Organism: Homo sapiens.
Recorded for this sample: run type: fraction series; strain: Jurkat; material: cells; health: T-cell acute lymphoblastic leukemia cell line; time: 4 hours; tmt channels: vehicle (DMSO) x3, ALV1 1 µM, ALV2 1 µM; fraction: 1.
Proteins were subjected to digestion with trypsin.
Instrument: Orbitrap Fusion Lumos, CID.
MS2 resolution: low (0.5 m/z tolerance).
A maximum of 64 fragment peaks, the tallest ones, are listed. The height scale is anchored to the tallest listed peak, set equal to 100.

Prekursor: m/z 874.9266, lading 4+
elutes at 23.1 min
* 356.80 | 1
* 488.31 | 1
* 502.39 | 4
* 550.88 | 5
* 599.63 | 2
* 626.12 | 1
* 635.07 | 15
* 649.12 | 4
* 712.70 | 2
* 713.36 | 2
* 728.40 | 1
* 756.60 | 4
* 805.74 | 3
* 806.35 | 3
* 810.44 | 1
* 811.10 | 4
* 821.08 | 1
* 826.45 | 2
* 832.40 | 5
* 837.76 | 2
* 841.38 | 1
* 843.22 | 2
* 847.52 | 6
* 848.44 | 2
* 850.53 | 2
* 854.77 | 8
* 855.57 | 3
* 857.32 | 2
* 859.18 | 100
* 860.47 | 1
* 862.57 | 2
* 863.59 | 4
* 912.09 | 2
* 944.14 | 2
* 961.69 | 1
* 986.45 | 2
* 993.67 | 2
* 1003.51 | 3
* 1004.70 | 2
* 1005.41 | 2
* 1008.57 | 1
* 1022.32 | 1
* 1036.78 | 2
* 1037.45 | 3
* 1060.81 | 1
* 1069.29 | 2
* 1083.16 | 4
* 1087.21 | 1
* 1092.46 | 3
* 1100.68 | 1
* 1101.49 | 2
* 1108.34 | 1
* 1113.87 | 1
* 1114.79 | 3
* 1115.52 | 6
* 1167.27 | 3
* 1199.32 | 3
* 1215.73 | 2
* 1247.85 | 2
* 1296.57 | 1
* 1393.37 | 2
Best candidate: (+229.16)-RPQYS(+27.99)NPPVQGEVM(+15.99)EGADNQGAGEQGRPVR, moderate
Assignments:
635.07  y12++
550.88  b7++
502.39  b6++
1003.51  b6
1199.32  y23++
1004.70  b6 iso1
1247.85  y24++
993.67  b15++